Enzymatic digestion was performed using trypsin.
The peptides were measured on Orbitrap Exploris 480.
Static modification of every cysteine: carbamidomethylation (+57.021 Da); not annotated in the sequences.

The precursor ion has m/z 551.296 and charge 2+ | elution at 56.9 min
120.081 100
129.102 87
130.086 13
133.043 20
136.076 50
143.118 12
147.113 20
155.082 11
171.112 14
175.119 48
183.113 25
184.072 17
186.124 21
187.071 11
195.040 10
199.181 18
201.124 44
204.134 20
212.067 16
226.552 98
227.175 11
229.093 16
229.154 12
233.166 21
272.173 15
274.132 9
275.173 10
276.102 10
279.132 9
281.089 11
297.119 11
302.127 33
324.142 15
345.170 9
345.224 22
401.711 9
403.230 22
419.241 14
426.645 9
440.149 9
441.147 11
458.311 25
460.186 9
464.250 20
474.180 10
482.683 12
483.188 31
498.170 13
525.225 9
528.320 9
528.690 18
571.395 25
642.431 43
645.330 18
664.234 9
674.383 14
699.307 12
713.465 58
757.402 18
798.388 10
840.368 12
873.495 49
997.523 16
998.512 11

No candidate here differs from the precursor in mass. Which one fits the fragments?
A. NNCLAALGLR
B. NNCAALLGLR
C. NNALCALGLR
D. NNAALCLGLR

B: NNCAALLGLR. A count of matched b and y ions gives 6 for A, 8 for B, 5 for C and 5 for D.

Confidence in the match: almost certain
Annotation:
713.465 y7
873.495 y8
175.119 y1
642.431 y6
571.395 y5
458.311 y4
345.224 y3
133.043 imm. C(cam)
212.067 b2-NH3
229.093 b2